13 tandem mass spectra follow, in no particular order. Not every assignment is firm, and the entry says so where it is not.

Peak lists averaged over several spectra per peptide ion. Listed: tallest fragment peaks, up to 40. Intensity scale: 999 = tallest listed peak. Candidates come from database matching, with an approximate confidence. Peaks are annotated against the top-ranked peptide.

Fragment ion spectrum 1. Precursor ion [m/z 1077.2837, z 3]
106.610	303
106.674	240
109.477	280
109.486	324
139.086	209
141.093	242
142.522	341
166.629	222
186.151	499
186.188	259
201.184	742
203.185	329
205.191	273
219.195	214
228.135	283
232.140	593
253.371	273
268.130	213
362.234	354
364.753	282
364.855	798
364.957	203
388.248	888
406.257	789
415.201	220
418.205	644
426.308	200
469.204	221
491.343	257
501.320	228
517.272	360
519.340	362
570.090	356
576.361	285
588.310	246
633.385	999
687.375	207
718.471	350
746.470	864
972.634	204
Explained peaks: 228.135 [LGG internal], 232.140 [y2], 406.257 [b1], 418.205 [y4], 469.204 [PQGGE internal], 491.343 [a2], 517.272 [y5], 519.340 [b2], 576.361 [b3], 588.310 [y6], 633.385 [b4], 687.375 [y7], 718.471 [a5], 746.470 [b5], 972.634 [b7]
Best match: (+304.21)-TLGGILLPSTAQSK(+304.21)PQGGEVVAVGEGR
Confidence: 90%
Close rivals: none

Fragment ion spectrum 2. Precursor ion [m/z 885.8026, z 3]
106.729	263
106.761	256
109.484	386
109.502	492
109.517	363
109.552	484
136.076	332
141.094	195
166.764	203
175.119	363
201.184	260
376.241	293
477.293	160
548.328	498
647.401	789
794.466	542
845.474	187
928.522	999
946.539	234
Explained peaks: 175.119 [y1], 376.241 [b1], 477.293 [b2], 548.328 [b3], 647.401 [b4], 794.466 [b5], 928.522 [y8]
Best match: (+304.21)-ATAVFINSFEDLDPTLTNNLR
Confidence: 90%
Close rivals: none

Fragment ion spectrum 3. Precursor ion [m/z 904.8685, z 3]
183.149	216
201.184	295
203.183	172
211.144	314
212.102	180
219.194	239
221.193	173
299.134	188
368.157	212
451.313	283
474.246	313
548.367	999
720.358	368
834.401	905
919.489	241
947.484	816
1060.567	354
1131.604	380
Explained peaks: 183.149 [IP-CO internal], 211.144 [IP internal], 212.102 [PGG internal], 299.134 [PGGS internal], 451.313 [y1], 548.367 [y2], 720.358 [b4], 834.401 [b5], 919.489 [a6], 947.484 [b6], 1060.567 [b7], 1131.604 [b8]
Best match: (+304.21)-GGWDNLLAIIPGGSSVPLIPK(+304.21)
Confidence: 90%
Close rivals: none

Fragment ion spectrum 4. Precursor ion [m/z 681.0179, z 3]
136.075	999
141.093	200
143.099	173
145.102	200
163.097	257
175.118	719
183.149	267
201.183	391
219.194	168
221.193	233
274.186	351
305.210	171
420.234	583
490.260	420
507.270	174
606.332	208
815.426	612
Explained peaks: 136.075 [imm(Y)], 175.118 [y1], 274.186 [y2], 305.210 [intact tag], 420.234 [b1], 490.260 [y4], 507.270 [b2], 606.332 [b3], 815.426 [y7]
Best match: (+304.21)-N(+0.98)SVATGEVYPLDSEVR
Confidence: 90%
Close rivals: none

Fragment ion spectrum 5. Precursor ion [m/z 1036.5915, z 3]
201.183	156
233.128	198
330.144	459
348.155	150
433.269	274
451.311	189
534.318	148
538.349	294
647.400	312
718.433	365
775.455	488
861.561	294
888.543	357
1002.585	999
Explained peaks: 330.144 [PYS-H2O internal], 348.155 [PYS internal], 433.269 [b1], 451.311 [y1], 534.318 [b2], 538.349 [y2], 647.400 [b3], 718.433 [b4], 775.455 [b5], 861.561 [y5], 888.543 [b6], 1002.585 [b7]
Best match: (+304.21)-QTLAGLNPYSIQLVEEWPLISK(+304.21)
Confidence: 90%
Close rivals: none

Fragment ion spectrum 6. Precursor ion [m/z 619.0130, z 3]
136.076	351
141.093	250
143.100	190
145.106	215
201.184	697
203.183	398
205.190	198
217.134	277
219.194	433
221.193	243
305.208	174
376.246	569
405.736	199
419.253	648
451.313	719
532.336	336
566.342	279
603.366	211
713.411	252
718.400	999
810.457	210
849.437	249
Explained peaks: 305.208 [intact tag], 405.736 [y4^2], 419.253 [b1], 451.313 [y1], 532.336 [b2], 566.342 [y2], 603.366 [b3], 713.411 [y3], 718.400 [b4], 810.457 [y4], 849.437 [b5]
Best match: (+304.21)-NIAN(+0.98)MVPPFDK(+304.21)
Confidence: 99%
Close rivals: none

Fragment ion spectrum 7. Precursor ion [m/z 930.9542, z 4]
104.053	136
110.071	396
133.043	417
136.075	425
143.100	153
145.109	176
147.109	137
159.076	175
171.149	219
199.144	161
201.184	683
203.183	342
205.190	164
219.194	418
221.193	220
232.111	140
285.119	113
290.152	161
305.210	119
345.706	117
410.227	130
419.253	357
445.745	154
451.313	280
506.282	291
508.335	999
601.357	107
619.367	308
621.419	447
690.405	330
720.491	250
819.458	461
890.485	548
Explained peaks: 104.053 [imm(M)], 110.071 [imm(H)], 133.043 [imm(C(cam))], 136.075 [imm(Y)], 159.076 [GT internal], 171.149 [VV-CO internal], 199.144 [VV internal], 305.210 [intact tag], 419.253 [b1], 451.313 [y1], 506.282 [b2], 508.335 [y2], 601.357 [b3-H2O], 619.367 [b3], 621.419 [y3], 690.405 [b4], 720.491 [y4], 819.458 [b5], 890.485 [b6]
Best match: (+304.21)-NSLAEAVVEGTGDHC(+57.02)C(+57.02)EYMTGGC(+57.02)VVVLGK(+304.21)
Confidence: 90%
Close rivals: none

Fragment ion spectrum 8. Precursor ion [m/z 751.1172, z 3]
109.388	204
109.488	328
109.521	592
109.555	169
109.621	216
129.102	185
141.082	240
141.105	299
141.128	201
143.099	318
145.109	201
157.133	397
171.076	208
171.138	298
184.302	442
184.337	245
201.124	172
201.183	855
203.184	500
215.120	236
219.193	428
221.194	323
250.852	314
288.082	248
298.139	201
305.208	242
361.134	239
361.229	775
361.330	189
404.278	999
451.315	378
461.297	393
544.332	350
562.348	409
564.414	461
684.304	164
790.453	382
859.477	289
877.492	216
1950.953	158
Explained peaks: 288.082 [GDD internal], 305.208 [intact tag], 404.278 [b1], 451.315 [y1], 461.297 [b2], 544.332 [b3-H2O], 562.348 [b3], 790.453 [b5], 859.477 [b6-H2O], 877.492 [b6]
Best match: (+304.21)-VGTLDSLLALGDDLLK(+304.21)
Confidence: 90%
Close rivals: none

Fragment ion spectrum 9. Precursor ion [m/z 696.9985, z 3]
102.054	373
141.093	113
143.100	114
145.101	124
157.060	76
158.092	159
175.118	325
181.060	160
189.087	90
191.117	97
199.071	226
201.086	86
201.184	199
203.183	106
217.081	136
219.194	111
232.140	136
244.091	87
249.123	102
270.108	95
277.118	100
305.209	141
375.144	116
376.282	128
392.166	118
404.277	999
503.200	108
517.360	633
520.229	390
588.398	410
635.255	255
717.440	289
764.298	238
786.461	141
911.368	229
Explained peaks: 102.054 [imm(E)], 158.092 [y1-NH3], 175.118 [y1], 189.087 [ES-CO internal], 199.071 [ES-H2O internal], 201.086 [AE internal], 217.081 [ES internal], 232.140 [y2], 244.091 [DQ internal], 249.123 [FE-CO internal], 277.118 [FE internal], 305.209 [intact tag], 375.144 [y3-NH3], 376.282 [a1], 392.166 [y3], 404.277 [b1], 503.200 [y4-NH3], 517.360 [b2], 520.229 [y4], 588.398 [b3], 635.255 [y5], 717.440 [b4], 764.298 [y6], 786.461 [b5-H2O], 911.368 [y7]
Best match: (+304.21)-VLAESESSAFEDQC(+57.02)GR
Confidence: 99%
Close rivals: none

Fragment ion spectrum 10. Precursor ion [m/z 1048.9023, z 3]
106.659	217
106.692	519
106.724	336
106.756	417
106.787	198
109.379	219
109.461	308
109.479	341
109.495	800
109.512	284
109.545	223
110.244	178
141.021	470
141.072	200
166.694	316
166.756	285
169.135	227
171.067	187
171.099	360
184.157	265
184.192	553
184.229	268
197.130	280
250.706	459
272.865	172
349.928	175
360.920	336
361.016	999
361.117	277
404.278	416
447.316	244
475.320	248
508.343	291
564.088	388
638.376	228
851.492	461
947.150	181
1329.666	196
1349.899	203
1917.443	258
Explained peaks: 404.278 [b1], 447.316 [a2], 475.320 [b2], 508.343 [y2], 638.376 [b3], 851.492 [b5], 1329.666 [b9]
Best match: (+304.21)-VAYNVFSDEIPVISLAGIDDVDGK(+304.21)
Confidence: 90%
Close rivals: none

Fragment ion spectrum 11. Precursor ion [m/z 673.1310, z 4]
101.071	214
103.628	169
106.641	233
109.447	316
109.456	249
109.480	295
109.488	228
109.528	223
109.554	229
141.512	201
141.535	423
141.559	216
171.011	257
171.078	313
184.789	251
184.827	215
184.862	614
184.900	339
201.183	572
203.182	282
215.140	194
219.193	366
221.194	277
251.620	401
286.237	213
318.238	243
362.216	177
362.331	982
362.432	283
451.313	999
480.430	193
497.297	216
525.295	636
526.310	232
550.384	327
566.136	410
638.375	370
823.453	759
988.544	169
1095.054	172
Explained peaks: 101.071 [imm(Q)], 451.313 [y1], 497.297 [a2], 525.295 [b2], 550.384 [y2], 638.375 [b3], 823.453 [b5]
Best match: (+304.21)-GYLGQVAELQSTLEAFQVK(+304.21)
Confidence: 90%
Close rivals: none

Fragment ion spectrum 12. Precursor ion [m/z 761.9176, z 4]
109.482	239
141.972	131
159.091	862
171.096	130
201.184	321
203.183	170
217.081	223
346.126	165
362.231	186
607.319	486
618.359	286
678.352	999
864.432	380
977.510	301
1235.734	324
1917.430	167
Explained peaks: 159.091 [imm(W)], 217.081 [TD internal], 346.126 [TDE internal], 362.231 [b1], 607.319 [b3], 618.359 [y8^2], 678.352 [b4], 864.432 [b5], 977.510 [b6], 1235.734 [y8]
Best match: (+304.21)-GMNAWLFVQTDEIPSAIK(+304.21)PYR
Confidence: 90%
Close rivals: none

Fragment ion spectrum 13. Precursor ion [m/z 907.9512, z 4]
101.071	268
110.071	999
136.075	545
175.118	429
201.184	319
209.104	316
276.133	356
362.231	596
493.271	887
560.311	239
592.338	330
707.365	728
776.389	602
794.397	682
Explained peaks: 101.071 [imm(Q)], 110.071 [imm(H)], 136.075 [imm(Y)], 175.118 [y1], 209.104 [HA internal], 276.133 [FQ internal], 362.231 [b1], 493.271 [b2], 560.311 [y5], 592.338 [b3], 707.365 [b4], 776.389 [b5-H2O], 794.397 [b5]
Best match: (+304.21)-GMVDSVFQAPMGTGTHHAVLSSYEYVSQGLR
Confidence: 60%
Close rivals: something unlisted - 40%

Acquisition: Sampled organism(s): Arabidopsis thaliana. Fragmentation method: HCD.